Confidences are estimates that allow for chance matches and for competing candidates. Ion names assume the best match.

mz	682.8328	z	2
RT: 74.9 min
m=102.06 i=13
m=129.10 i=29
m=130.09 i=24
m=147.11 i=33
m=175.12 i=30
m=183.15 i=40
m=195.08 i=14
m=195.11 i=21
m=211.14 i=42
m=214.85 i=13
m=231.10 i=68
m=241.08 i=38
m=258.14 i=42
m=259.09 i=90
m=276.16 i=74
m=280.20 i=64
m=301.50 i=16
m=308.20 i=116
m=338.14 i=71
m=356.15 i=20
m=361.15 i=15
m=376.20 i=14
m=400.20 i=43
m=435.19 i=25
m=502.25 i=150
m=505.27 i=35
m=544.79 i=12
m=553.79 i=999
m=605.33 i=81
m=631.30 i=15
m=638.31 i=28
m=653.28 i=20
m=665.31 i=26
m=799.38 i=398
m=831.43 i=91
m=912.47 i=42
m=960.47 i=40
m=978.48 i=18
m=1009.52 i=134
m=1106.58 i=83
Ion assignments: y1 +K (147.11); y2 +E (276.16); y4 +PE (502.25); y5 +E (631.30); y7 +PA (799.38); y7++ (400.20); y8 +L (912.47); y9 +P (1009.52); y9++ (505.27); y10 +P (1106.58); y10++ (553.79); b2 +EE (259.09); b3 +P (356.15); b9 (960.47); y1-H2O (129.10); y1-NH3 (130.09); y2-H2O (258.14); b2-H2O (241.08); b3-H2O (338.14); b4-H2O (435.19); a1 (102.06); a2 (231.10); PL-CO internal (183.15); PP internal (195.11); PL internal (211.14); PPL internal (308.20); PPLPAE internal (605.33); PAEPEE internal (653.28)
Sequence: EEPPLPAEPEEK (high, 99%)
PTMs: none | Calculated monoisotopic mass: 1363.6507 Da | Precursor error: +0.2 ppm | Bond coverage: 9 of 11 | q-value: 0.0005 | Species: Gallus gallus | Observed mass: 1363.651 Da | Order not fixed by the main ion series: P6-A7

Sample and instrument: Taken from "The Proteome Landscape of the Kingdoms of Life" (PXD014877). Experimental condition: organism: Gallus gallus; fraction: high-pH fraction 7. Enzymatic digestion was performed using trypsin. Precursors were fragmented using HCD; instrument: Q Exactive.